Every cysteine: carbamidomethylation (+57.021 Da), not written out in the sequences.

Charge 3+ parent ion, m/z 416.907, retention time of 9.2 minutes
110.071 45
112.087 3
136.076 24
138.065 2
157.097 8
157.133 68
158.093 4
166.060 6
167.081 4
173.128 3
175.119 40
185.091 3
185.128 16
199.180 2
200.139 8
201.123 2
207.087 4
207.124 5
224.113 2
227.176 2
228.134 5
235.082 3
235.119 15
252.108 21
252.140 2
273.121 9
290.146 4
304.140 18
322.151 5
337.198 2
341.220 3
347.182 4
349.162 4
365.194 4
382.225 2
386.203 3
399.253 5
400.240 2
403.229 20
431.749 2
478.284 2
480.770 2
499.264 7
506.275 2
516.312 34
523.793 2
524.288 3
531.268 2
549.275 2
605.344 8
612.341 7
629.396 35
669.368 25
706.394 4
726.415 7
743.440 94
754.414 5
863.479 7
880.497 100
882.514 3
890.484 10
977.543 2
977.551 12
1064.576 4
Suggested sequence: ALSPHNILLDR (firm)
Calculated mass: 1247.6986 Da
Explained intensity: 82%
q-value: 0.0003
Observed mass: 1247.699 Da
Stretches of unproven order: A1-L2
Identified fragments:
110.071,Imm-H
112.087,Imm-R-NH3
157.097,internal-SP-CO
157.133,a2+
158.093,y1-NH3+
167.081,internal-SP-H2O
173.128,internal-LS-CO
175.119,y1+
185.091,internal-SP
185.128,b2+
199.180,internal-IL-CO
200.139,internal-NI-CO
201.123,internal-LS
207.124,internal-PH-CO
224.113,internal-HN-CO
227.176,internal-IL
228.134,internal-NI
235.119,internal-PH
252.108,internal-HN
273.121,y2-NH3+
290.146,y2+
304.140,internal-SPH-H2O
322.151,internal-SPH
341.220,internal-NIL
349.162,internal-PHN
365.194,internal-HNI
386.203,y3-NH3+
403.229,y3+
431.749,y7-H2O++
480.770,y8-NH3++
506.275,b5+
516.312,y4+
523.793,y9-H2O++
629.396,y5+
726.415,y6-NH3+
743.440,y6+
863.479,y7-NH3+
880.497,y7+
977.551,y8+
1064.576,y9+

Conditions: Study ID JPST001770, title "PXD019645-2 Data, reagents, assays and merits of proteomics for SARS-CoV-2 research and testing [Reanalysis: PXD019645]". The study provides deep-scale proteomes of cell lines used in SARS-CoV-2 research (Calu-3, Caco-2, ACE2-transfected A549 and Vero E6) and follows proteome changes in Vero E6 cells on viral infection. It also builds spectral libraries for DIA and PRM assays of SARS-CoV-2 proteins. Protease: trypsin. Spectra from Orbitrap Fusion Lumos.